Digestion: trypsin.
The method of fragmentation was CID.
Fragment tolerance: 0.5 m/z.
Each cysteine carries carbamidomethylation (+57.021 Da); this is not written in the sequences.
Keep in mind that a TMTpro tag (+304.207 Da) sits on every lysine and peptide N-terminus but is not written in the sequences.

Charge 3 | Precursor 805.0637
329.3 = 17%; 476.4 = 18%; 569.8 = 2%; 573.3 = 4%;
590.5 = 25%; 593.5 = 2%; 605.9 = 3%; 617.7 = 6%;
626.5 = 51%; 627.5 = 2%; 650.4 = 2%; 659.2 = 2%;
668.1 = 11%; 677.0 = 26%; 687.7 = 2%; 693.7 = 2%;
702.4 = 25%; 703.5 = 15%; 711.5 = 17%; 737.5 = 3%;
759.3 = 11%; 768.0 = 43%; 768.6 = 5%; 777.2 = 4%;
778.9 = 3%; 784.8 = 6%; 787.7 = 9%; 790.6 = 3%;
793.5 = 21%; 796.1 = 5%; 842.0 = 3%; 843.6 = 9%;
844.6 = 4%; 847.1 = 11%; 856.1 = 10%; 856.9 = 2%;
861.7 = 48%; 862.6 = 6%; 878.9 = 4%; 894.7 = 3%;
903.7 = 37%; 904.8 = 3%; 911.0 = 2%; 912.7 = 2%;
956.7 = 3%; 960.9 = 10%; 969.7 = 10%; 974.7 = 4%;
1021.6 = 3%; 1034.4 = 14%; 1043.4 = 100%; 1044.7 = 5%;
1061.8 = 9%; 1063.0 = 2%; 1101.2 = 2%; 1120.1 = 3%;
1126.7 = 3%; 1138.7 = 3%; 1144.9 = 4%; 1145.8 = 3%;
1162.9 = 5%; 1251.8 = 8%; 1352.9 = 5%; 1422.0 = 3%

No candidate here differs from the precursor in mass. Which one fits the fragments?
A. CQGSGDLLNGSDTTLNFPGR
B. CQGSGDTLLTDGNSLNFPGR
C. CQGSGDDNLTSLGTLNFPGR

The answer is C, CQGSGDDNLTSLGTLNFPGR. b and y ions that find a matching peak: 9 for A, 12 for B and 15 for C.

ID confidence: secure, 99%
Peaks accounted for: 329.3: y3+, 476.4: y4+, 590.5: y5+, 593.5: b2+, 626.5: b9++, 650.4: b3+, 668.1: b10-H2O++, 677.0: b10++, 703.5: y6+, 711.5: b11-H2O++, 737.5: b4+, 768.0: b12-H2O++, 777.2: b12++, 843.6: y8-H2O+, 847.1: b14-H2O++, 856.1: b14++, 861.7: y8+, 862.6: y8+ 13C, 903.7: b15-H2O++, 912.7: b15++, 956.7: y9-H2O+, 960.9: b16-H2O++, 969.7: b16++, 974.7: y9+, 1034.4: b17-H2O++, 1043.4: b17++, 1044.7: y10-NH3+, 1061.8: y10+, 1063.0: y10+ 13C, 1120.1: b19++, 1138.7: b8+, 1162.9: y11+, 1251.8: b9+